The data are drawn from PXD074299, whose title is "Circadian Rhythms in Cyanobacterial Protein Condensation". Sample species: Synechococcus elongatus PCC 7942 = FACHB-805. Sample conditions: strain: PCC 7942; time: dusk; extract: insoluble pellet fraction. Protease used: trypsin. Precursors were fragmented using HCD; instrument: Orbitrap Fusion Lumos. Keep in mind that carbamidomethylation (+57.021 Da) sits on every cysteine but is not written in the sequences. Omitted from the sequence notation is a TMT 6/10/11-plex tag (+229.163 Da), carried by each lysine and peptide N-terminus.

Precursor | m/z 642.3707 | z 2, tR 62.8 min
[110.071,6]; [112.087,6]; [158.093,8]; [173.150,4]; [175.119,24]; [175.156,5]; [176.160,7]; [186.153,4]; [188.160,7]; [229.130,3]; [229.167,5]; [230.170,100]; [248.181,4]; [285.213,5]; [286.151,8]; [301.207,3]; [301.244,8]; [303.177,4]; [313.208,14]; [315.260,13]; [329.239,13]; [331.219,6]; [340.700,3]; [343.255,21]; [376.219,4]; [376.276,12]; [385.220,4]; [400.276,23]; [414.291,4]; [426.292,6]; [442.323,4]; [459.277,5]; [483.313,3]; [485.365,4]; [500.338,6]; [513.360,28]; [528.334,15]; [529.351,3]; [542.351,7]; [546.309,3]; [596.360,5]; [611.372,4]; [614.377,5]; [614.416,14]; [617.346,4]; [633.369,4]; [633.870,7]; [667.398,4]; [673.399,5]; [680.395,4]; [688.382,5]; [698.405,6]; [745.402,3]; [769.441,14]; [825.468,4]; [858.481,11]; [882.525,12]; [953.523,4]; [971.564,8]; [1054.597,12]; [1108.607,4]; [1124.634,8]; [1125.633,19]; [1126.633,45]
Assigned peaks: whole tag at 230.170, y1+ at 376.276, b1+ at 331.219, y3+ at 596.360, b2+ at 459.277, b5+ at 688.382, y6+ at 825.468, y4+ at 667.398, y7+ at 953.523, p-H2O++ at 633.369, b4+ at 617.346, b6+ at 745.402, b3+ at 546.309
Call: TQSAAGYK
Match confidence: high, 90%
Modifications: only the fixed ones
Theoretical neutral mass: 1282.7287 Da
Mass error: -1.4 ppm
Backbone bonds with an ion: 7 of 7
Protein: Ribulose bisphosphate carboxylase large chain (cbbL, Q31NB3)
Order taken from the database: none